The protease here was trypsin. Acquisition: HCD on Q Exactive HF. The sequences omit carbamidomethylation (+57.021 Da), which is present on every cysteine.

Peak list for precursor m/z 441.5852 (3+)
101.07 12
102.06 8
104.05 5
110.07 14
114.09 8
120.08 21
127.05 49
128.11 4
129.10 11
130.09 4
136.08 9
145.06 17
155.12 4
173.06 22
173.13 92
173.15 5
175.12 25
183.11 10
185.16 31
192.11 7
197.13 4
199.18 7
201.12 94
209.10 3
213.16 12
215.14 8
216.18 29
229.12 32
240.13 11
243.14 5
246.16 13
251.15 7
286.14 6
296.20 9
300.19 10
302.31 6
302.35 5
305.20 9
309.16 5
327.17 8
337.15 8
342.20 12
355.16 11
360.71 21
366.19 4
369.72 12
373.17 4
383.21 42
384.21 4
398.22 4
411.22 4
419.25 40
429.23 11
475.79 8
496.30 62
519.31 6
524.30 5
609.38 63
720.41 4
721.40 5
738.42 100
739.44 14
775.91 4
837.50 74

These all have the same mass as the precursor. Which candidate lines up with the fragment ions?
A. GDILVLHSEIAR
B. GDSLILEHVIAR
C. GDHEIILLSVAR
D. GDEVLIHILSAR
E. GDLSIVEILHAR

Final answer: E, GDLSIVEILHAR.

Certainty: 99%
Assigned peaks:
102.06 imm E
110.07 imm H
145.06 a2
173.06 b2
173.13 internal-LS-CO
175.12 y1
183.11 internal-LS-H2O
185.16 internal-IV-CO
192.11 y3 2+
201.12 internal-LS
209.10 internal-HA
213.16 internal-IV
215.14 internal-EI-CO
229.12 internal-DL
243.14 internal-EI
246.16 y2
251.15 internal-LH
286.14 b3
300.19 internal-SIV
305.20 y5 2+
342.20 internal-IVE
355.16 b4-H2O
360.71 y6-H2O 2+
366.19 y3-NH3
369.72 y6 2+
373.17 b4
383.21 y3
419.25 y7 2+
429.23 internal-DLSI
475.79 y8 2+
496.30 y4
519.31 y9 2+
609.38 y5
720.41 y6-H2O
721.40 y6-NH3
738.42 y6
837.50 y7